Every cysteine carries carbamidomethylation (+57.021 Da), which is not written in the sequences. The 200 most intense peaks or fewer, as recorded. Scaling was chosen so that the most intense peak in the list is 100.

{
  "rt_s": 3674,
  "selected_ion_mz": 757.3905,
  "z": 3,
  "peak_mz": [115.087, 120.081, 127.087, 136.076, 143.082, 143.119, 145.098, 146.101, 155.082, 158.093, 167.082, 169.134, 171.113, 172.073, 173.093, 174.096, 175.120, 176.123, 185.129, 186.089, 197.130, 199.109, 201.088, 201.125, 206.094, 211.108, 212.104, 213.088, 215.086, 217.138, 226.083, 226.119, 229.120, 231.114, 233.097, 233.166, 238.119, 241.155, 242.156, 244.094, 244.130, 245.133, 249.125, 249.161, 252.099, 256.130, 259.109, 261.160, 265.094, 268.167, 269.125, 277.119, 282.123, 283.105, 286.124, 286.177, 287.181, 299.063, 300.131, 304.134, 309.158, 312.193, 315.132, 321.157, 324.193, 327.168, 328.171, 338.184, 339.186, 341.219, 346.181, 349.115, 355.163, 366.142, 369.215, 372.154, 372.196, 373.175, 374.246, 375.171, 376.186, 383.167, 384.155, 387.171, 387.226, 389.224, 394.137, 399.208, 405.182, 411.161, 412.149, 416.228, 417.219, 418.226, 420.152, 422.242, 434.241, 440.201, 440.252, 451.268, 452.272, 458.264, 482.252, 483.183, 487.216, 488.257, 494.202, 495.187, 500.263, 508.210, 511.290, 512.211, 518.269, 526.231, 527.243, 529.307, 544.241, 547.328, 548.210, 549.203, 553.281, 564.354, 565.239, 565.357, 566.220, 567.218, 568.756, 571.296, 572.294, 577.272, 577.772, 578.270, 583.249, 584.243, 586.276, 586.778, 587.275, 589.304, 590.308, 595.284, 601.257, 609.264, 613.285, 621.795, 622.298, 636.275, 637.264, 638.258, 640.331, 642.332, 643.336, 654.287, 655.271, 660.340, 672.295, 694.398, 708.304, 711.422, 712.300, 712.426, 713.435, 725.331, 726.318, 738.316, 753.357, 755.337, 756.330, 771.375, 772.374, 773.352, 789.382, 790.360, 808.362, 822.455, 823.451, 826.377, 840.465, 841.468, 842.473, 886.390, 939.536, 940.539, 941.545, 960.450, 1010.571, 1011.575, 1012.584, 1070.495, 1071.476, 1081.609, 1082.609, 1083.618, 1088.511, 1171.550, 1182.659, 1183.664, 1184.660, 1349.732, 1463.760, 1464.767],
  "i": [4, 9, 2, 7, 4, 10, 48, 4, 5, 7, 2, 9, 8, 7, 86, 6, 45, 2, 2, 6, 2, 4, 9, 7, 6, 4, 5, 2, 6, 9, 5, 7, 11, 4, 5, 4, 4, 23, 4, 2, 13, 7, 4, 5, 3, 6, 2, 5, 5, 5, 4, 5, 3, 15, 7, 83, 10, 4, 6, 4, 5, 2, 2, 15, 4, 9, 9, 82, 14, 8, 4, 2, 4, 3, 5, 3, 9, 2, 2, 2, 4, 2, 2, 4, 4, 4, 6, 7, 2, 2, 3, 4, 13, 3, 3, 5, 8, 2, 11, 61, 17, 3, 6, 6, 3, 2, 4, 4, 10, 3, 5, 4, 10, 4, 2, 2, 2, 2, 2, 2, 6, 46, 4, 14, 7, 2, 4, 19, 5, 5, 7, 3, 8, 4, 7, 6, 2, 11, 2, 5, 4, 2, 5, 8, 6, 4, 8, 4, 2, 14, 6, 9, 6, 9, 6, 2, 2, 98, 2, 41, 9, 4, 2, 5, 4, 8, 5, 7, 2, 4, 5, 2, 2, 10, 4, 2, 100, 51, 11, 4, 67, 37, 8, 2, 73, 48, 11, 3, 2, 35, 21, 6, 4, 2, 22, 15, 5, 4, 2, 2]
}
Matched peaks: y1 +R 175.120 | y2 +Y 338.184 | y3 +L 451.268 | y4 +L 564.354 | y5 +F 711.422 | y6 +E 840.465 | y7 +V 939.536 | y8 +A 1010.571 | y9 +A 1081.609 | y10 +T 1182.659 | b2 +TA 173.093 | b3 +L 286.177 | b4 +M 417.219 | b5 +T 518.269 | b6 +A 589.304 | b7 +A 660.340 | b8 +E 789.382 | b10 +NG 960.450 | b11 +Q 1088.511 | y1-NH3 158.093 | y2-NH3 321.157 | y3-NH3 434.241 | y4-NH3 547.328 | y5-NH3 694.398 | y6-H2O 822.455 | y12-H2O 1349.732 | y13-H2O 1463.760 | y13-NH3 1464.767 | b2-H2O 155.082 | b3-H2O 268.167 | b4-H2O 399.208 | b6-H2O 571.296 | b7-H2O 642.332 | b8-H2O 771.375 | b11-H2O 1070.495 | b11-NH3 1071.476 | b12-H2O 1171.550 | a2 145.098 | a4 389.224 | int(AA-CO) 115.087 | int(AA) 143.082 | int(AV-CO) 143.119 | int(AV) 171.113 | int(NG) 172.073 | int(AL) 185.129 | int(GQ) 186.089 | int(AE) 201.088 | int(VE-CO) 201.125 | int(VE-H2O) 211.108 | int(MT-H2O) 215.086 | int(LM-CO) 217.138 | int(EN-H2O) 226.083 | int(TAA-H2O) 226.119 | int(VE) 229.120 | int(MT) 233.097 | int(FL-CO) 233.166 | int(EN) 244.094 | int(TAA) 244.130 | int(LM) 245.133 | int(EF-CO) 249.125 | int(EF-H2O) 259.109 | int(FL) 261.160 | int(EF) 277.119 | int(MTA-H2O) 286.124 | int(NGQ) 300.131 | int(MTA) 304.134 | int(AEN) 315.132 | int(LMT-H2O) 328.171 | int(LMT) 346.181 | int(AENG) 372.154 | int(TAAE) 373.175 | int(FLL) 374.246 | int(MTAA) 375.171 | int(VEF) 376.186 | imm. F 120.081 | imm. Y 136.076 | a2 iso1 146.101 | b2 iso1 174.096 | y1 iso1 176.123 | b3 iso1 287.181 | y2 iso1 339.186 | b4 iso1 418.226 | y3 iso1 452.272 | y4 iso1 565.357 | b6-H2O iso1 572.294 | b6 iso1 590.308 | b7-H2O iso1 643.336 | y5 iso1 712.426 | y5 iso2 713.435 | b8-H2O iso1 772.374 | y6-H2O iso1 823.451 | y6 iso1 841.468 | y6 iso2 842.473 | y7 iso1 940.539 | y7 iso2 941.545 | y8 iso1 1011.575 | y8 iso2 1012.584 | y9 iso1 1082.609 | y9 iso2 1083.618 | y10 iso1 1183.664 | y10 iso2 1184.660
Ranking:
1. TALMTAAENGQTAAVEFLLYR (very strong, 99%)
PTMs: none | Molecular formula: C100H160N26O32S | Mass error: +3.7 ppm | Intensity explained: 77% | Bonds covered: 18 of 20 | Protein match: Serine/threonine-protein phosphatase 6 regulatory ankyrin repeat subunit C (ANKRD52, Q8NB46) | Location: 893-913 | Protein's organism: Homo sapiens | Observed mass: 2269.150 Da | Order not fixed by the main ion series: T1-A2, N9-G10

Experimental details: Taxonomy: Homo sapiens. The sample was digested using trypsin. The method of fragmentation was HCD.